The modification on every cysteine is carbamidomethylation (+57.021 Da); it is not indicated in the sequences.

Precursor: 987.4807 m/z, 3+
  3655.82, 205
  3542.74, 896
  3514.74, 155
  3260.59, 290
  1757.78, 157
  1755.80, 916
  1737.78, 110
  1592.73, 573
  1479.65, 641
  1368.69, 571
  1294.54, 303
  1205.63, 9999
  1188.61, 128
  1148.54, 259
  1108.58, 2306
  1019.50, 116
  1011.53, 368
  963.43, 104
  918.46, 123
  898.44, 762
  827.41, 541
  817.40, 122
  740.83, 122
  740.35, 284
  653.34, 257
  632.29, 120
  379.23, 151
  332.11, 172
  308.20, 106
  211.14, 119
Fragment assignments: y5 at 653.34, y7 +SS at 827.41, y8 +A at 898.44, y9 +L at 1011.53, y10 +P at 1108.58, y11 +P at 1205.63, y12 +Y at 1368.69, b8 at 918.46, b9 +T at 1019.50, b10 +E at 1148.54, b13 +SED at 1479.65, b14 +I at 1592.73, b15 +Y at 1755.80, y11-17 at 1188.61, b4-17 at 379.23, b15-18 at 1737.78, int(PI) at 211.14, int(PPL) at 308.20, int(SED) at 332.11, int(PIYEE) at 632.29
Best candidate: GKPIYEETTESEDIYPPLASSPYFAR 0.90
PTMs: none
Molecular formula: C135H198N30O45
Calculated monoisotopic mass: 2959.4127 Da
Explained intensity: 87%
Cleavages seen: 11 of 25
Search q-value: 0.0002
Species: Sordaria macrospora
Order not fixed by the main ion series: G1-T8, S11-D13, P22-R26

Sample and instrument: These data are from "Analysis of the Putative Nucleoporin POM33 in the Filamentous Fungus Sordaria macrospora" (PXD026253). Organism of origin: Sordaria macrospora. Sample conditions: material: mycelium; medium: biomalt maize medium (BMM), liquid; time: 3 days growth; extract: anti-TagRFP-T pulldown, in-gel tryptic digest. Proteolytic enzyme: trypsin. Instrument of acquisition: Q Exactive HF. Fragments with a clear isotope pattern were recalculated as singly charged ions.